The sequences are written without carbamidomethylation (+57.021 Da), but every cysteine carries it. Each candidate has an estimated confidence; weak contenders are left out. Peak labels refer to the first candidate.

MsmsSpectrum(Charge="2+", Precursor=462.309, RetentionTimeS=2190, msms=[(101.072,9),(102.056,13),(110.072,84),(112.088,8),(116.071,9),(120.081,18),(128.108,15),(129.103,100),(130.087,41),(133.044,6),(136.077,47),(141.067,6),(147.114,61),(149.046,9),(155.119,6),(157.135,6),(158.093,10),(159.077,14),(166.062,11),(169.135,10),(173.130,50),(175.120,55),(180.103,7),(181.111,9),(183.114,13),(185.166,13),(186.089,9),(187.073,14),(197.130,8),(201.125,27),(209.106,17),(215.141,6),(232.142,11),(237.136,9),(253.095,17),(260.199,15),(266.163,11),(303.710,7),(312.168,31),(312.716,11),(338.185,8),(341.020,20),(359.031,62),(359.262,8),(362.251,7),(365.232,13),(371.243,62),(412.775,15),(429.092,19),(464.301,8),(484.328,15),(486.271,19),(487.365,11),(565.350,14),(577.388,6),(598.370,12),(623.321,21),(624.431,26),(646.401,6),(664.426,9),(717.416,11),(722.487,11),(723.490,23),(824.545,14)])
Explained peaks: 147.114 y1 +K, 260.199 y2 +L, 487.365 y4 +KV, 624.431 y5 +H, 312.716 y5^2, 723.490 y6 +V, 362.251 y6^2, 824.545 y7 +T, 412.775 y7^2, 201.125 b2 +VT, 565.350 b5 +VHK, 664.426 b6 +V, 129.103 y1-18, 130.087 y1-17, 183.114 b2-18, 646.401 b6-18, 173.130 a2, 338.185 int(TVH), 365.232 int(VHK), 464.301 int(VHKV), 110.072 immonium H
Interpretation: VTVHKVLK [99%]
Modifications: none
Monoisotopic mass: 922.5964 Da
Bonds covered: 7 of 7
Precursor neutral mass: 922.603 Da
Termini: one end was not made by the enzyme
Order taken from the database: none

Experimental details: Organism of origin: Bombyx mori. The sample: material: whole animal; time: egg, freshly laid (white); stage: egg. Protease for the digest: trypsin. Spectra were recorded on Orbitrap Exploris 480 using HCD fragmentation.